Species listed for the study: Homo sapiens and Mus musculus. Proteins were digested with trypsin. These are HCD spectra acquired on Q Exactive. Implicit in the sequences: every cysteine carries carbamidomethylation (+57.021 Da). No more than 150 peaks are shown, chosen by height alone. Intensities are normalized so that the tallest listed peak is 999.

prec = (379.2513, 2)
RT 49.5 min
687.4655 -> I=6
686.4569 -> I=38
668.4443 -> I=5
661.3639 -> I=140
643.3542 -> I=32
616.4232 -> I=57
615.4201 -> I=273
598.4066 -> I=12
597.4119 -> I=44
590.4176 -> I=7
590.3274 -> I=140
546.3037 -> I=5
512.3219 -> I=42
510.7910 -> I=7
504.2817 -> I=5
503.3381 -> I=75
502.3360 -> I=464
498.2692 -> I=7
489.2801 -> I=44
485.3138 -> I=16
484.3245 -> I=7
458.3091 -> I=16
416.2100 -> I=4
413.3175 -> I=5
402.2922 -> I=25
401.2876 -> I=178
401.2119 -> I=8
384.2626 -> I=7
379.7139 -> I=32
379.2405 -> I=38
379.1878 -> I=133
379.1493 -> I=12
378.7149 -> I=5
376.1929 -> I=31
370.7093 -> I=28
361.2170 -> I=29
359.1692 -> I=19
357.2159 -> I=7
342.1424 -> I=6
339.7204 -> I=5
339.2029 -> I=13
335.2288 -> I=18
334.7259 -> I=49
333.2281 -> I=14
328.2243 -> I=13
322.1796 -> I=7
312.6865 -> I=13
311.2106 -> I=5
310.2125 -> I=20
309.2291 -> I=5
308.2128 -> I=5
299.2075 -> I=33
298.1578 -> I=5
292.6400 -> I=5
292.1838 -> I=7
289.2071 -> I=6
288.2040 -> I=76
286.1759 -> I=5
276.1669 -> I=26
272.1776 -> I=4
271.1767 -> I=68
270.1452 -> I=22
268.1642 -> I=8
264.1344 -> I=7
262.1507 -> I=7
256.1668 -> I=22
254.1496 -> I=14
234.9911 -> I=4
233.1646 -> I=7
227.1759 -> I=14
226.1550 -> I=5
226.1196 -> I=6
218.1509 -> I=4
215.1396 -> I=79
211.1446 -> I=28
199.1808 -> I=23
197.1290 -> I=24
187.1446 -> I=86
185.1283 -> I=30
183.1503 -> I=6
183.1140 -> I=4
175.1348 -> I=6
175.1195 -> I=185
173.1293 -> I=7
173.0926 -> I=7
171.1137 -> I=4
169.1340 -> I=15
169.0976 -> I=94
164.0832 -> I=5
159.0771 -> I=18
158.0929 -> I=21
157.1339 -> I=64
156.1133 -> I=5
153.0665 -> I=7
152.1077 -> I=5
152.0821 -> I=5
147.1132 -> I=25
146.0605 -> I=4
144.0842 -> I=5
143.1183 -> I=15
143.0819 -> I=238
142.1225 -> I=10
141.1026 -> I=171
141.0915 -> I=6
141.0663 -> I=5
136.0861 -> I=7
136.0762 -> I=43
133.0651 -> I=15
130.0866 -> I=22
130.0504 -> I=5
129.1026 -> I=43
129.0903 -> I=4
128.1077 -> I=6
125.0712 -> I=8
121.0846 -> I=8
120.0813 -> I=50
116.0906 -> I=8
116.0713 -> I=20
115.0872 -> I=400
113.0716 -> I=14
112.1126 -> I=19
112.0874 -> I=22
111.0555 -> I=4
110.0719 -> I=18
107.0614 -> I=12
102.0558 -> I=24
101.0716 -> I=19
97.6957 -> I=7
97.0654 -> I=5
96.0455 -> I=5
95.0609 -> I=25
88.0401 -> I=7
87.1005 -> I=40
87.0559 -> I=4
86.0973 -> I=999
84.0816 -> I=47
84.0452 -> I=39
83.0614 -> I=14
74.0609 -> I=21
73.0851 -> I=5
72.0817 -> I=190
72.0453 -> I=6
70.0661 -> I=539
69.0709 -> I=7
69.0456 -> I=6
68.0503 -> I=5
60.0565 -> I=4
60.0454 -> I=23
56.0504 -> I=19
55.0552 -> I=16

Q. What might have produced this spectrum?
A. AALTIIR [0.85] or AAITILR [0.15]

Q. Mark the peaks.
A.
86.0973  imm(L/I)
502.3360  y_4
115.0872  a_2
615.4201  y_5
143.0819  b_2
175.1195  y_1
401.2876  y_3
187.1446  int(LT-CO)
215.1396  int(LT)
288.2040  y_2
503.3381  y_4 isotope
271.1767  y_2-NH3
157.1339  int(AL-CO)
616.4232  y_5 isotope
334.7259  y_6-H2O²⁺
597.4119  y_5-H2O
87.1005  imm(L/I) isotope
686.4569  y_6
299.2075  y_5-H2O²⁺
185.1283  int(AL)
402.2922  y_3 isotope
197.1290  int(LT-H2O)
199.1808  int(II-CO)
112.0874  imm(R-NH3)
256.1668  b_3
158.0929  y_1-NH3
74.0609  imm(T)
310.2125  int(LTI-H2O)
335.2288  y_6-H2O²⁺ isotope
485.3138  y_4-NH3
227.1759  int(II)
328.2243  int(LTI)
339.2029  b_4-H2O
268.1642  int(ALT-H2O)
116.0906  a_2 isotope
125.0712  b_2-H2O
384.2626  y_3-NH3
357.2159  b_4
484.3245  y_4-H2O
289.2071  y_2 isotope
687.4655  y_6 isotope
308.2128  y_5²⁺
144.0842  b_2 isotope
668.4443  y_6-H2O
286.1759  int(ALT)
272.1776  y_2-NH3 isotope

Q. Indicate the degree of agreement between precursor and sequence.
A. Calculated m/z 379.2502 implies an error of +3.0 ppm.

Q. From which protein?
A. Unconventional myosin-Id (MYO1D, O94832, Homo sapiens), residues 723 to 729 (other genes whose proteins hold it: 3).